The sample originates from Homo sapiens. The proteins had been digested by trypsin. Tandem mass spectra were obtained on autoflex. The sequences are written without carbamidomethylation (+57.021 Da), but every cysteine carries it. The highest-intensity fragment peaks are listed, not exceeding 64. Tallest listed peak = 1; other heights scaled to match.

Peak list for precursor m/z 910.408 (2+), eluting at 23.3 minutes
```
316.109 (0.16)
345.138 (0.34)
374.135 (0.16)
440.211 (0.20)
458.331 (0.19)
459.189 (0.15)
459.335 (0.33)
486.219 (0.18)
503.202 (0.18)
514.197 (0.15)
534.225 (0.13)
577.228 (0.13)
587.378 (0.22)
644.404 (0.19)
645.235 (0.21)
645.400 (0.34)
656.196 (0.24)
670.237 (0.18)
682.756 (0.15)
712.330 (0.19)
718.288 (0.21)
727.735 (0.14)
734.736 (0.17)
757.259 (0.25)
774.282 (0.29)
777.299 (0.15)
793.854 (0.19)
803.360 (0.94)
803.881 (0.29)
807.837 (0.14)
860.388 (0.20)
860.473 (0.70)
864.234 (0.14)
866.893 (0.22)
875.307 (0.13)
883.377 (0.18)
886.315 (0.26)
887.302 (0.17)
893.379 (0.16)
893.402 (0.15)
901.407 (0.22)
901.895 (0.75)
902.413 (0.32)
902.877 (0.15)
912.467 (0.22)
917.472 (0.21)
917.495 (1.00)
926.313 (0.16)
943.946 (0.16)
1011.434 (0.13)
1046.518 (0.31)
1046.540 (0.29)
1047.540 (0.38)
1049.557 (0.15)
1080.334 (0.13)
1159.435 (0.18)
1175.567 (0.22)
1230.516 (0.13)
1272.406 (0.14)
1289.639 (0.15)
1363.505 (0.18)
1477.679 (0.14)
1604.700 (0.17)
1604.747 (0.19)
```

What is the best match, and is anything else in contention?
- SQEGENEEGSEGELVVK (high, 99%)

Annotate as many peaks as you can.
b(3) = 345.138, y(4) = 458.331, y(5) = 587.378, y(6) = 644.404, b(6) = 645.235, b(7)-NH3 = 757.259, b(7) = 774.282, y(15)-H2O²⁺ = 793.854, y(8) = 860.473, y(16)²⁺ = 866.893, b(8)-NH3 = 886.315, parent-H2O²⁺ = 901.407, parent-NH3²⁺ = 901.895, y(9) = 917.495, y(10) = 1046.540, y(11) = 1175.567, y(12) = 1289.639, y(15) = 1604.747

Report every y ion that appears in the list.
y4, y5, y6, y8, y9, y10, y11, y12, y15 and y16.